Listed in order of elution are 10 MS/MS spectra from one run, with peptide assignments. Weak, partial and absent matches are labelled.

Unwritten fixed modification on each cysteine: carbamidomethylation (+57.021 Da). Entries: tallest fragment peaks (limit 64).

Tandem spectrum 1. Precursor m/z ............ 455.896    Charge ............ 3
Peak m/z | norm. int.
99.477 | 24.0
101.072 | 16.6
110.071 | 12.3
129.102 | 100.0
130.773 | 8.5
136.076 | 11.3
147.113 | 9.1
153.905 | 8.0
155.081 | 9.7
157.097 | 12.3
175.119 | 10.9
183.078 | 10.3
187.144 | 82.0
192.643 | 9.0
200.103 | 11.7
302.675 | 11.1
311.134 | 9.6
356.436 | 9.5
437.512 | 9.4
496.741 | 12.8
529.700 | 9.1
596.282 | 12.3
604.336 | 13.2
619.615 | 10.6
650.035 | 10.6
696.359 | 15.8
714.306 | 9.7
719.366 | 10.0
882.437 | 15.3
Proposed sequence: GVQAQYDTAEKR
Conf.: 0.75
Observed mass: 1364.666 Da
Peak annotations: 101.072 imm Q, 129.102 a_2, 136.076 imm Y, 157.097 b_2, 175.119 y_1, 200.103 QA internal, 302.675 y_5^2, 496.741 y_8-18^2, 596.282 b_11^2, 604.336 y_5, 719.366 y_6, 882.437 y_7

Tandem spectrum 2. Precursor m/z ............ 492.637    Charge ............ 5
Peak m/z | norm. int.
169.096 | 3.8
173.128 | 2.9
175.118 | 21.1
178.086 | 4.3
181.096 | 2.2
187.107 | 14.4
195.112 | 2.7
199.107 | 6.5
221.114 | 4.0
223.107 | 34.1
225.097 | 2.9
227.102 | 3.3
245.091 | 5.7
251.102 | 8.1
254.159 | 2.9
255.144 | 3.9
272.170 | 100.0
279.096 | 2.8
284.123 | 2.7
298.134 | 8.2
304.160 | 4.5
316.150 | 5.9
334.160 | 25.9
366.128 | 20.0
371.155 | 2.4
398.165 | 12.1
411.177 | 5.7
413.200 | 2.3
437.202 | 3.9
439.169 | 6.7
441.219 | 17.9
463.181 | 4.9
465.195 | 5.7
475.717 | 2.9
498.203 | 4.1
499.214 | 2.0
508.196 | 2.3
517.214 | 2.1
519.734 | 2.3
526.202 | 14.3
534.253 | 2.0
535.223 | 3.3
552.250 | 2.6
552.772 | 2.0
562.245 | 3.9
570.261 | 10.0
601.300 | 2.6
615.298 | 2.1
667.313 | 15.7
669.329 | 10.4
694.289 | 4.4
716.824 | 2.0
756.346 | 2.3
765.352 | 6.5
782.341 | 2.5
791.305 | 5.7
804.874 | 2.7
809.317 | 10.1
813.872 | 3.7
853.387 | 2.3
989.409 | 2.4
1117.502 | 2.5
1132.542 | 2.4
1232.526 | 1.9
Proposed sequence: SYDVPPPTVDKTSEHHPANDPR
Conf.: 0.90
Formula: C106H159N31O37
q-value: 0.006
Protein's organism: Phaeodactylum tricornutum
Observed mass: 2458.149 Da
Order not shown by the fragments: S1-Y2, T8-H16, P17-D20
Peak annotations: 169.096 PA internal, 175.118 y_1, 181.096 PT-18 internal, 195.112 PP internal, 199.107 PT internal, 223.107 a_2, 251.102 b_2, 254.159 y_2-18, 255.144 y_2-17, 272.170 y_2, 279.096 YD internal, 316.150 TVD internal, 366.128 b_3, 398.165 PAND internal, 413.200 PTVD internal, 437.202 a_4, 465.195 b_4, 534.253 a_5, 562.245 b_5, 669.329 y_6, 756.346 b_7

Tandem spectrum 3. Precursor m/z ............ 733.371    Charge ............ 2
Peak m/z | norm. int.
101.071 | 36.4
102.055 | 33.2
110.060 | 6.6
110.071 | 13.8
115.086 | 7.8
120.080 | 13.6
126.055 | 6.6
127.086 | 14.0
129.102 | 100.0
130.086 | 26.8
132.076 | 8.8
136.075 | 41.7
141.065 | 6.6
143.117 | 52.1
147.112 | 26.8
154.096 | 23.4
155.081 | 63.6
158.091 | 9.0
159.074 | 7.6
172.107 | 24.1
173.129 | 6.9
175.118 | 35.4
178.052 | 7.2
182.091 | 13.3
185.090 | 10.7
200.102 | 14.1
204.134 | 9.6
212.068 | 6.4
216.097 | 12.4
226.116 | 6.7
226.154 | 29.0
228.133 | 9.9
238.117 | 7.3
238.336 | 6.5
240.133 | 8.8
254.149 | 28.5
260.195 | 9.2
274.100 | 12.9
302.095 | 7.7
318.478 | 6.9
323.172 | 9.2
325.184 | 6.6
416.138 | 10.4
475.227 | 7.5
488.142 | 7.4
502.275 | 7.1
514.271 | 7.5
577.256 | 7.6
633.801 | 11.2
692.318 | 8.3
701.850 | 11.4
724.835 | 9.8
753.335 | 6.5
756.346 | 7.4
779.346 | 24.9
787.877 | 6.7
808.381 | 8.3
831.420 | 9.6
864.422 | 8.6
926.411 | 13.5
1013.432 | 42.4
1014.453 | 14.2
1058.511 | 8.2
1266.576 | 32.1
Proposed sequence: no peptide assigned
Observed mass: 1464.727 Da

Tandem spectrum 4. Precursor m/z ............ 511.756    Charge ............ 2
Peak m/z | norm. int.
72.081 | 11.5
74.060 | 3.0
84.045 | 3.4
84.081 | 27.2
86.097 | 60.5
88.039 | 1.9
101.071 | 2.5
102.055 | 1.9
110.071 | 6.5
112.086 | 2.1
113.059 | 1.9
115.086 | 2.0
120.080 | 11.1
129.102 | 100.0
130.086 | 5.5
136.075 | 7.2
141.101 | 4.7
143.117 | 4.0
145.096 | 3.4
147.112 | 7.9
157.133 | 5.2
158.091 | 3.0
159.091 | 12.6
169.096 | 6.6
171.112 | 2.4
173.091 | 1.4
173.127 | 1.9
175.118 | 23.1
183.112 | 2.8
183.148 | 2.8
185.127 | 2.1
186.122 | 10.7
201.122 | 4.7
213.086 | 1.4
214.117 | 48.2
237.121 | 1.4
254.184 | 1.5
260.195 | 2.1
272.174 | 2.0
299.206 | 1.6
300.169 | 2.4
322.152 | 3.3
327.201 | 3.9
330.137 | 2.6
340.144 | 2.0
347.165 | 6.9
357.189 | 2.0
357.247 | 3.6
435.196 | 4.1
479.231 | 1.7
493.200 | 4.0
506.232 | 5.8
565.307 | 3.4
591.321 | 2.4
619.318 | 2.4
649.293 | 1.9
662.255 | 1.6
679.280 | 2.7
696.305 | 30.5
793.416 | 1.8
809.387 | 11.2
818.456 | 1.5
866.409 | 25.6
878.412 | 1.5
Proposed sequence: unassigned
Observed mass: 1021.497 Da

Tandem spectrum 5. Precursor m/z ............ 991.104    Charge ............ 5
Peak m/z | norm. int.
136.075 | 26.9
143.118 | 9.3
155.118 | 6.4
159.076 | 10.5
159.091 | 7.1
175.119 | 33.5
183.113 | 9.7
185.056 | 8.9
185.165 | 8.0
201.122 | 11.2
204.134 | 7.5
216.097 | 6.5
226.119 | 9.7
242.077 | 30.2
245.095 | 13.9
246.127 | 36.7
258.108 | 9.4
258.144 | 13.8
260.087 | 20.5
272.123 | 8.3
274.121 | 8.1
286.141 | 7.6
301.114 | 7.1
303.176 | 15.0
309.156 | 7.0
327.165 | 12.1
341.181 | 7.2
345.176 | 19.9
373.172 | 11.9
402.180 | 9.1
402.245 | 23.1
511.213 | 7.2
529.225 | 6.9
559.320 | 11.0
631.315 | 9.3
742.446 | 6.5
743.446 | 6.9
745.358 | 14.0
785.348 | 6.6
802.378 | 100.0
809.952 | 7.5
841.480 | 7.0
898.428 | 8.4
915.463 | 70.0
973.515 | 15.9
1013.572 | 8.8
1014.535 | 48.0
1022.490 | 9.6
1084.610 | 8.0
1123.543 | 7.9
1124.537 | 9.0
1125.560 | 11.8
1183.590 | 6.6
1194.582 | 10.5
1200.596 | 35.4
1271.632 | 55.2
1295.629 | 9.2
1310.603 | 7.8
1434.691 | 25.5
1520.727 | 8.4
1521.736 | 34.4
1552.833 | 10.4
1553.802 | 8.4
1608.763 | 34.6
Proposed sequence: no reliable match
Observed mass: 4950.484 Da

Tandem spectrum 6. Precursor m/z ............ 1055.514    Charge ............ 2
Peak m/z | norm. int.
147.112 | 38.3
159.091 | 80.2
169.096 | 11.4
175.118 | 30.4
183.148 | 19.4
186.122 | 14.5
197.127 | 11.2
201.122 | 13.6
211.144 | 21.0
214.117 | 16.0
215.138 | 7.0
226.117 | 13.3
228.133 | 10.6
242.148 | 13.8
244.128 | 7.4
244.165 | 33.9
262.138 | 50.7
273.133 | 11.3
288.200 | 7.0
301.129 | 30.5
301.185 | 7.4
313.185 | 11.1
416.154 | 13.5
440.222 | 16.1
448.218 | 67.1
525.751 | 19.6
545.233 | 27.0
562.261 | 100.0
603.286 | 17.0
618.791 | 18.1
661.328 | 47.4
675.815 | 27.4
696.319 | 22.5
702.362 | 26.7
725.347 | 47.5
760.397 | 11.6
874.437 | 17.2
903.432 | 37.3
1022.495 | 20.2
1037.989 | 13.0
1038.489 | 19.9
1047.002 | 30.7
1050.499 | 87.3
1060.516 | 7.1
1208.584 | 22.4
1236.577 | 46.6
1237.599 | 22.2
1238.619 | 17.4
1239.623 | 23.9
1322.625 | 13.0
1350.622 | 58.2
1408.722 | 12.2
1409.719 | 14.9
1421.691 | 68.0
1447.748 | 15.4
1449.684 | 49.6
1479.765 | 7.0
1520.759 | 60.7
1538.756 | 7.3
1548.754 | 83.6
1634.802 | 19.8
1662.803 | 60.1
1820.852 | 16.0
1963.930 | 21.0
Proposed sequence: TPNEYIRWRFANNGEDK
Conf.: 0.35
Observed mass: 2109.013 Da
Peak annotations: 147.112 y_1, 159.091 imm W, 244.128 y_2-18, 262.138 y_2, 525.751 y_9^2, 618.791 y_10^2, 874.437 b_7, 1047.002 p-17^2, 1050.499 y_9, 1060.516 b_8, 1236.577 y_10, 1548.754 b_12, 1662.803 b_13

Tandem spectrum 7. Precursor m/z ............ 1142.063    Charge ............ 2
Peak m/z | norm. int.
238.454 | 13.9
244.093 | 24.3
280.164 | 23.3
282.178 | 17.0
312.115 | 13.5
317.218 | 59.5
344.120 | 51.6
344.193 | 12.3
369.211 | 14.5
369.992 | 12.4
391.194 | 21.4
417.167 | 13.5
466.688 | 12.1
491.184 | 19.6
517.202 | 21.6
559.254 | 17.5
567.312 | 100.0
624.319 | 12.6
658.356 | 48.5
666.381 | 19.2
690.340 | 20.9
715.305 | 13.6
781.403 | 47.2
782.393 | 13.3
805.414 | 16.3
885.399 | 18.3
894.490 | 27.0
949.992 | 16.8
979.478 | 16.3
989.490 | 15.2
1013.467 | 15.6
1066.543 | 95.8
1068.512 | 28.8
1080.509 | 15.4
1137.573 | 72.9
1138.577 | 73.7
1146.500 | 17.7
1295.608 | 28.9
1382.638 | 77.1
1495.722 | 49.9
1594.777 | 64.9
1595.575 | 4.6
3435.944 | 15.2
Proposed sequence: none found
Observed mass: 2282.111 Da

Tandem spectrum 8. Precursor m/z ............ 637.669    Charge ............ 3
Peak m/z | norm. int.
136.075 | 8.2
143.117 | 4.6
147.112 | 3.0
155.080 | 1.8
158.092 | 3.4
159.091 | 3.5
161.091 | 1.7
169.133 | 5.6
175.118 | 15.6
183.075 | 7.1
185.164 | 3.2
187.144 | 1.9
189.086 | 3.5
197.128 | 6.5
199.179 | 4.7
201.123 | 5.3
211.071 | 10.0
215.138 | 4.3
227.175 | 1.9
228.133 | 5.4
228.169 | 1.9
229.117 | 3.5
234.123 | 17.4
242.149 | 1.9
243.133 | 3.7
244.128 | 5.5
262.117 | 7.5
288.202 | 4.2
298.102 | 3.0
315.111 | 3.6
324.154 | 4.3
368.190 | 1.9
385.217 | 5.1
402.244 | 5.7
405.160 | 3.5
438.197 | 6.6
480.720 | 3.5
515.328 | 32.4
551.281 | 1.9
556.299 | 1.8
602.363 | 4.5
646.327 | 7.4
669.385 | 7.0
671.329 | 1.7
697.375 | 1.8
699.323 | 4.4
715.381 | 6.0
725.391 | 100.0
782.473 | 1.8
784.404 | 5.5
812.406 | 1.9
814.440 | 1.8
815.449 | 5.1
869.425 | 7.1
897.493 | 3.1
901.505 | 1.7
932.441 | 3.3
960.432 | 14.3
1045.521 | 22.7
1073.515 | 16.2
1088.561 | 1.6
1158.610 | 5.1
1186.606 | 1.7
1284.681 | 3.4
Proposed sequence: LQGSIPSTFNRMYQLR
Conf.: 0.50
Observed mass: 1909.985 Da
Peak annotations: 136.075 imm Y, 158.092 y_1-17, 175.118 y_1, 242.149 b_2, 288.202 y_2, 368.190 b_4-18, 784.404 b_8, 812.406 b_14^2, 1045.521 b_10

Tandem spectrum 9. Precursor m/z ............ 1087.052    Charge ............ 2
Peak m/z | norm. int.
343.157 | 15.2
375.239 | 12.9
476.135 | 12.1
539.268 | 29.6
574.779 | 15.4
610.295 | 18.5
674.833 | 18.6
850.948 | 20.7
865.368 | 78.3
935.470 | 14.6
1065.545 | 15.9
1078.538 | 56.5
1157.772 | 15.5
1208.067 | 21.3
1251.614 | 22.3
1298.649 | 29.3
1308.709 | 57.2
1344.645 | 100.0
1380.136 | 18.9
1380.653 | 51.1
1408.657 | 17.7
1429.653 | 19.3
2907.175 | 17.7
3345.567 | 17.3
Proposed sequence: no reliable match
Observed mass: 2172.089 Da

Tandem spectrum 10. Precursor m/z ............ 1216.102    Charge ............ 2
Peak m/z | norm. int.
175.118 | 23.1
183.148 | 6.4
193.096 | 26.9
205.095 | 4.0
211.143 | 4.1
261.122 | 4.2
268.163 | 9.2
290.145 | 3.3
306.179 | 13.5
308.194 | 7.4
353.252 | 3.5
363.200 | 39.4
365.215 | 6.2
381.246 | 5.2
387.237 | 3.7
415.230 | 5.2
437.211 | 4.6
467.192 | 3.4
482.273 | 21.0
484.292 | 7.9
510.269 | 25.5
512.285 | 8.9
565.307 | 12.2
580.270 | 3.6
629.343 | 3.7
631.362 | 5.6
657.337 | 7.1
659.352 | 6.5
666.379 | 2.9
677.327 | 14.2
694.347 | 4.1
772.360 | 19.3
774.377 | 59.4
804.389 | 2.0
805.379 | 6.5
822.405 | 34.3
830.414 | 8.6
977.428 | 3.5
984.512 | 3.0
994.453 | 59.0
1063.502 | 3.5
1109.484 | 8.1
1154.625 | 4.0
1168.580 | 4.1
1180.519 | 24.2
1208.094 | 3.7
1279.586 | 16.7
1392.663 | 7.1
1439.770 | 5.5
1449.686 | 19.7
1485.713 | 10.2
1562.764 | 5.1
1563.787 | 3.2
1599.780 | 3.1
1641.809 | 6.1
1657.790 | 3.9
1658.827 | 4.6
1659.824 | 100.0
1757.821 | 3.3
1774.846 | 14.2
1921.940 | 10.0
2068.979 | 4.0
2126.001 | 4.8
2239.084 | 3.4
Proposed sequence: no reliable match
Observed mass: 2430.189 Da

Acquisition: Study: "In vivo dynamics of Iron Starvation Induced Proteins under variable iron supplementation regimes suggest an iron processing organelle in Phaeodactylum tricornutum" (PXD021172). Organism of origin: Phaeodactylum tricornutum. Recorded for this sample: material: cells. Proteolytic enzyme: trypsin. MS/MS acquired on Q Exactive Plus.